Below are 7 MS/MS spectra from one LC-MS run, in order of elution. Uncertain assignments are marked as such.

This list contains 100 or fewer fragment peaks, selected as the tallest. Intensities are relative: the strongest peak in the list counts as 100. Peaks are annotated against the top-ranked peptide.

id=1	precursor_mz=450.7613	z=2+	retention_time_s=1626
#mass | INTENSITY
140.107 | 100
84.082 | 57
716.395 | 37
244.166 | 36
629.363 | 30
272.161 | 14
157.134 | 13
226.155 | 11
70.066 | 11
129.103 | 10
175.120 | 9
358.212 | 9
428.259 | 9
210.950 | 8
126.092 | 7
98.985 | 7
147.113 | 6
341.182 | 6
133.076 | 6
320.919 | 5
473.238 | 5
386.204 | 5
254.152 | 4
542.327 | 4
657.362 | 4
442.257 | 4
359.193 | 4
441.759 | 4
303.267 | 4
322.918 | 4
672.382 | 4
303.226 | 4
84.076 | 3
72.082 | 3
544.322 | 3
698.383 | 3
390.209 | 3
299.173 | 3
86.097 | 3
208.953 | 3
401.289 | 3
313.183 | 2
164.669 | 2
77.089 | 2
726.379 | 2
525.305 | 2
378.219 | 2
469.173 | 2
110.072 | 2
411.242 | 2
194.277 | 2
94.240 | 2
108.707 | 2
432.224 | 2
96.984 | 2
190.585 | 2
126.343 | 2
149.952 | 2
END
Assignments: 147.113 = y1; 244.166 = y2; 358.212 = y3; 542.327 = y4; 629.363 = y5; 716.395 = y6; 272.161 = b2; 359.193 = b3; 657.362 = b5; 129.103 = y1-H2O; 226.155 = y2-H2O; 698.383 = y6-H2O; 254.152 = b2-H2O; 341.182 = b3-H2O; 525.305 = b4-H2O; 157.134 = a1; 441.759 = p-H2O 2+; 386.204 = internal-SK[+56.0262]N; 473.238 = internal-SSK[+56.0262]N; 70.066 = imm P; 84.082 = imm K-NH3; 442.257 = p-H2O 2+ 13C
Proposed sequence: K[+56.0262]SSK[+56.0262]NPK (moderate) / [+56.0262]-KSSK[+56.0262]NPK (very low)
Same sequence; the site is what is uncertain.

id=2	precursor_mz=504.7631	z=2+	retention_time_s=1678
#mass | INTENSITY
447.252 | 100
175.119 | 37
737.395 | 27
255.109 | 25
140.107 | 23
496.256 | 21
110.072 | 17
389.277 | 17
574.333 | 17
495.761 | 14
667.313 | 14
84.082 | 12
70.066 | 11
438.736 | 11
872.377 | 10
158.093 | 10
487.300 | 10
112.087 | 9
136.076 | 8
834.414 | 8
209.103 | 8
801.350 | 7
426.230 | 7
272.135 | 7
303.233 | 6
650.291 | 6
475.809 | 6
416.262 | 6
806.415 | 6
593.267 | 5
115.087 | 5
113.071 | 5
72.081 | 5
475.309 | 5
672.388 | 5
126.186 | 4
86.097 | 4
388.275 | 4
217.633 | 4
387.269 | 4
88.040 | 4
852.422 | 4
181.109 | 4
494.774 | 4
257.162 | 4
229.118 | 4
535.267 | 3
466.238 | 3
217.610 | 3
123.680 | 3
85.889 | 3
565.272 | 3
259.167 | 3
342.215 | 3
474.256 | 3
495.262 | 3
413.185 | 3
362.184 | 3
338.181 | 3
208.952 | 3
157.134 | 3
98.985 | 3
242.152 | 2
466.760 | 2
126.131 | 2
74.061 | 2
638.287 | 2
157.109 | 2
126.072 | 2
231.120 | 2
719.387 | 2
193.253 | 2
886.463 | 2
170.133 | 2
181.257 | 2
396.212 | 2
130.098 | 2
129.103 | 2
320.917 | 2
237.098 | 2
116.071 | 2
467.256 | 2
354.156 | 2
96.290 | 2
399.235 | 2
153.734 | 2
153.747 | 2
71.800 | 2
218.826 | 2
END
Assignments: 175.119 = y1; 416.262 = y3; 487.300 = y4; 574.333 = y5; 737.395 = y6; 447.252 = y7 2+; 272.135 = b2; 593.267 = b5; 650.291 = b6; 834.414 = b7; 157.109 = y1-H2O; 158.093 = y1-NH3; 342.215 = y2-NH3; 399.235 = y3-NH3; 719.387 = y6-H2O; 438.736 = y7-NH3 2+; 255.109 = b2-NH3; 88.040 = a1; 565.272 = a5; 806.415 = a7; 495.761 = p-H2O 2+; 496.256 = p-NH3 2+; 242.152 = internal-GK[+56.0262]; 112.087 = imm R-NH3; 136.076 = imm Y
Proposed sequence: DRYSAGK[+56.0262]R (high)

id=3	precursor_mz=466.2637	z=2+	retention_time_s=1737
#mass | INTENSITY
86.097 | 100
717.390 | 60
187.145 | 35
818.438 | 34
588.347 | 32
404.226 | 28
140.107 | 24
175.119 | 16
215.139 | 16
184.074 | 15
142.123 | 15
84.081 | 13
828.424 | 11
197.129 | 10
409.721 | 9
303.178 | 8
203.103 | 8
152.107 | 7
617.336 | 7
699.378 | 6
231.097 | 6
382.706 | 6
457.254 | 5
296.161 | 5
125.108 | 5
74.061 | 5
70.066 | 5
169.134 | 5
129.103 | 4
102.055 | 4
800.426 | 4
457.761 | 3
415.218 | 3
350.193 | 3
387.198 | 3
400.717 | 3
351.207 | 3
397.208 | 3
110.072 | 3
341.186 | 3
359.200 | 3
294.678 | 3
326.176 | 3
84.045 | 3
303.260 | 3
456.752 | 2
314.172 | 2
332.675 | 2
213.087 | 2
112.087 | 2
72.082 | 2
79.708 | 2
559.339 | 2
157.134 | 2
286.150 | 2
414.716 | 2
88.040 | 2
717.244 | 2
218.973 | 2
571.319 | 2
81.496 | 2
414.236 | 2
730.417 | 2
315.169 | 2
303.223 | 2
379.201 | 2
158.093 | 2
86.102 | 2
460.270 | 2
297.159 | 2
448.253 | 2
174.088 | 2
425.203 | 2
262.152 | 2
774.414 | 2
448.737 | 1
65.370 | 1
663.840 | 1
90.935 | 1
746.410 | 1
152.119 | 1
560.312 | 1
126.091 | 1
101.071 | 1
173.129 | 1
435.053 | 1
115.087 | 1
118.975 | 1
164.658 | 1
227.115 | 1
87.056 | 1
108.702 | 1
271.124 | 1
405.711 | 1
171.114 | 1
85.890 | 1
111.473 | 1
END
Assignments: 175.119 = y1; 303.178 = y2; 404.226 = y3; 588.347 = y4; 294.678 = y4 2+; 717.390 = y5; 359.200 = y5 2+; 818.438 = y6; 409.721 = y6 2+; 215.139 = b2; 158.093 = y1-NH3; 286.150 = y2-NH3; 387.198 = y3-NH3; 571.319 = y4-NH3; 699.378 = y5-H2O; 350.193 = y5-H2O 2+; 800.426 = y6-H2O; 400.717 = y6-H2O 2+; 197.129 = b2-H2O; 326.176 = b3-H2O; 187.145 = a2; 203.103 = internal-TE-CO; 213.087 = internal-TE-H2O; 231.097 = internal-TE; 296.161 = internal-EK[+56.0262]-H2O; 314.172 = internal-EK[+56.0262]; 397.208 = internal-TEK[+56.0262]-H2O; 414.236 = internal-K[+56.0262]TQ; 415.218 = internal-TEK[+56.0262]; 74.061 = imm T; 84.045 = imm E-H2O; 86.097 = imm L/I; 101.071 = imm Q; 102.055 = imm E; 112.087 = imm R-NH3
Proposed sequence: LTEK[+56.0262]TQR (high)

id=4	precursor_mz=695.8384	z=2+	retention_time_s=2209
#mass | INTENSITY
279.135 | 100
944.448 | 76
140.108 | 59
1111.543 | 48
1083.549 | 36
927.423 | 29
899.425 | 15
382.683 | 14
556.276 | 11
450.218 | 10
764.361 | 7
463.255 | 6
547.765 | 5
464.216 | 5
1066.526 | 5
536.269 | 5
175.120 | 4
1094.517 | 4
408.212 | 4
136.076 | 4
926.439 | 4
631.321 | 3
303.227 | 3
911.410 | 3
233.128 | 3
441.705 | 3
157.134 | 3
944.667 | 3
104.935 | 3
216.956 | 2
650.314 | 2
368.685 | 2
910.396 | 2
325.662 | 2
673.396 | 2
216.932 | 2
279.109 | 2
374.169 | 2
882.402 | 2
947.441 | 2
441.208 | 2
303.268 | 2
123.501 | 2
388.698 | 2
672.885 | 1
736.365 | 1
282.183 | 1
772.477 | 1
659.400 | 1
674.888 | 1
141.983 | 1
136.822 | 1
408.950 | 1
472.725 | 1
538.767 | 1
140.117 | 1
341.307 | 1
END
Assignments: 279.135 = y2; 463.255 = y3; 408.212 = b4; 536.269 = b5; 650.314 = b6; 325.662 = b6 2+; 764.361 = b7; 382.683 = b7 2+; 927.423 = b8; 464.216 = b8 2+; 1111.543 = b9; 556.276 = b9 2+; 374.169 = b7-NH3 2+; 910.396 = b8-NH3; 1094.517 = b9-NH3; 547.765 = b9-NH3 2+; 736.365 = a7; 899.425 = a8; 1083.549 = a9; 282.183 = internal-K[+56.0262]P; 136.076 = imm Y
Proposed sequence: RGGHQNNYK[+56.0262]PY selected as M+1 (high)

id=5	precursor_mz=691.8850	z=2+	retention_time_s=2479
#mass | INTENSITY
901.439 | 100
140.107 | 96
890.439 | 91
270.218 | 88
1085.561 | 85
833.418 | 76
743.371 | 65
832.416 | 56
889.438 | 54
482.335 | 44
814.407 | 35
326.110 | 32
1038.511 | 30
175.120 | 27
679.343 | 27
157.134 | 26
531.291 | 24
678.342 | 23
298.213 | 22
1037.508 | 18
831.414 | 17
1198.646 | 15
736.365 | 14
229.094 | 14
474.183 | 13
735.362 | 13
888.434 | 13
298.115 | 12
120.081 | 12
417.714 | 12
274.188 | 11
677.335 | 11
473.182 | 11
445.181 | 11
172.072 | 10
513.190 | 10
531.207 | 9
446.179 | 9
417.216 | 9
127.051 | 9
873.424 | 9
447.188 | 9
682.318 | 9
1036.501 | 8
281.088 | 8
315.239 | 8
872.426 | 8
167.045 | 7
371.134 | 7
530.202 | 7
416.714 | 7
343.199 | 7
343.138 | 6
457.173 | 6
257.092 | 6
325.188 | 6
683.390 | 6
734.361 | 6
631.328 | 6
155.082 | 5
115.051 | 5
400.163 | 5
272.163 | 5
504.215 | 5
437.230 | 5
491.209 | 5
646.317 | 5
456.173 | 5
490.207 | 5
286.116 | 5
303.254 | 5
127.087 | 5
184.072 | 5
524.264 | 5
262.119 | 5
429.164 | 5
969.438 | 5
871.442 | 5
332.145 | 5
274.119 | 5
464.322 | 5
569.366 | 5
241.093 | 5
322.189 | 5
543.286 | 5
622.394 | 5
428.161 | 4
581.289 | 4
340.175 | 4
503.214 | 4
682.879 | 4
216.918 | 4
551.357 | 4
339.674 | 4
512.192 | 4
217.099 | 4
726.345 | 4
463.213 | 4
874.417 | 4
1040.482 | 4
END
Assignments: 175.120 = y1; 274.188 = y2; 531.291 = y4; 646.317 = y5; 743.371 = y6; 814.407 = y7; 901.439 = y8; 1085.561 = y9; 543.286 = y9 2+; 1198.646 = y10; 298.213 = b2; 482.335 = b3; 569.366 = b4; 726.345 = y6-NH3; 464.322 = b3-H2O; 551.357 = b4-H2O; 622.394 = b5-H2O; 157.134 = a1; 270.218 = a2; 682.879 = p-H2O 2+; 325.188 = internal-K[+56.0262]SA-H2O; 343.199 = internal-K[+56.0262]SA
Proposed sequence: K[+56.0262]LK[+56.0262]SAPDQEVR (high)

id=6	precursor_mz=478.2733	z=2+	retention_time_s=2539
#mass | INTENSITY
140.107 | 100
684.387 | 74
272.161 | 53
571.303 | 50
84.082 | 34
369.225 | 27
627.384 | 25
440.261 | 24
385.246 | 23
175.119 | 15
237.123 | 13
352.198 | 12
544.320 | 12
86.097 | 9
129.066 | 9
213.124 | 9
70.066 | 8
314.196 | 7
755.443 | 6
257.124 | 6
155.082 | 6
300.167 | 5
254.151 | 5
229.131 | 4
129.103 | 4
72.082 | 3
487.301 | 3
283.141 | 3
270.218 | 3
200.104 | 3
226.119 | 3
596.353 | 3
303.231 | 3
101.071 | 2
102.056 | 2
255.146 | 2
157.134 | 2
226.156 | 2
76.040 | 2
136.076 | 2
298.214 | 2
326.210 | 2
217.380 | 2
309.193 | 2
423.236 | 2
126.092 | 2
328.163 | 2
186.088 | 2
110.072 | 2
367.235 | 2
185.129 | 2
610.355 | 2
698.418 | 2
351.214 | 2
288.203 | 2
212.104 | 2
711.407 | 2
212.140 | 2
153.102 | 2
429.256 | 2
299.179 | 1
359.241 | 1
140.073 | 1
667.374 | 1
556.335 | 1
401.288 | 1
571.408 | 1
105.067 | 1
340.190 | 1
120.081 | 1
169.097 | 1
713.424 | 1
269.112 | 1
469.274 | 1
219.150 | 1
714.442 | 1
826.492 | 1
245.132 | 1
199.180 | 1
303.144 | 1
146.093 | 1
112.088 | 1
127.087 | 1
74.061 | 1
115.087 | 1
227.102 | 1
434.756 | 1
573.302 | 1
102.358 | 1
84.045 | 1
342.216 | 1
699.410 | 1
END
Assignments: 175.119 = y1; 369.225 = y3; 440.261 = y4; 571.303 = y5; 434.756 = y7 2+; 272.161 = b2; 385.246 = b3; 255.146 = y2-NH3; 351.214 = y3-H2O; 352.198 = y3-NH3; 423.236 = y4-NH3; 254.151 = b2-H2O; 367.235 = b3-H2O; 469.274 = p-H2O 2+; 169.097 = internal-AP; 245.132 = internal-LM; 270.218 = internal-K[+56.0262]L-CO; 298.214 = internal-K[+56.0262]L; 429.256 = internal-K[+56.0262]LM; 70.066 = imm P; 86.097 = imm L/I; 112.088 = imm R-NH3
Proposed sequence: SK[+56.0262]LMAPPR (high)

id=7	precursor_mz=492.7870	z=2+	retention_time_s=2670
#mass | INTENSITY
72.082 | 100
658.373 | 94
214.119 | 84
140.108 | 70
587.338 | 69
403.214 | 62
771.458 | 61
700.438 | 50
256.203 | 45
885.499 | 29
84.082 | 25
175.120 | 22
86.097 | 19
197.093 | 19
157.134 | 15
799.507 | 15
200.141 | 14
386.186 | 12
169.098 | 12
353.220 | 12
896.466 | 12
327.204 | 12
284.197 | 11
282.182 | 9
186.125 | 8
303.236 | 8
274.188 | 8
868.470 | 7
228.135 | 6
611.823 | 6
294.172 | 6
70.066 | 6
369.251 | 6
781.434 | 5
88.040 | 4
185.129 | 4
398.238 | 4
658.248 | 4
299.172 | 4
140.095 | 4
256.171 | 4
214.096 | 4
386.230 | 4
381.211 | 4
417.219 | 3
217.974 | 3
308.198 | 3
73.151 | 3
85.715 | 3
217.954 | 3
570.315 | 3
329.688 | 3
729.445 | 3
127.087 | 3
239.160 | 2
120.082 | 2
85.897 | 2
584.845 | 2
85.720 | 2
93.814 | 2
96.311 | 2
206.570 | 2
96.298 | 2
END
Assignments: 175.120 = y1; 403.214 = y3; 587.338 = y4; 294.172 = y4 2+; 658.373 = y5; 329.688 = y5 2+; 771.458 = y6; 386.230 = y6 2+; 885.499 = y7; 214.119 = b2; 327.204 = b3; 398.238 = b4; 386.186 = y3-NH3; 868.470 = y7-NH3; 197.093 = b2-NH3; 381.211 = b4-NH3; 186.125 = a2; 157.134 = internal-LA-CO; 185.129 = internal-LA; 200.141 = internal-NL-CO; 228.135 = internal-NL; 282.182 = internal-K[+56.0262]P; 299.172 = internal-NLA; 353.220 = internal-AK[+56.0262]P; 369.251 = internal-LAK[+56.0262]; 70.066 = imm P; 72.082 = imm V; 86.097 = imm L/I
Proposed sequence: VNLAK[+56.0262]PMR (high)

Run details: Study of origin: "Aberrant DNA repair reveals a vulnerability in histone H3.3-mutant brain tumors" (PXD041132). Sample organism: Homo sapiens. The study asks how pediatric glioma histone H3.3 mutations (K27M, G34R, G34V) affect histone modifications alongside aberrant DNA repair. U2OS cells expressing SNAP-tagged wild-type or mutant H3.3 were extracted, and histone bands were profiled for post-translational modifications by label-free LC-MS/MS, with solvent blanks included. Enzymatic digestion was performed using trypsin. Instrument = Q Exactive HF; fragmentation = HCD.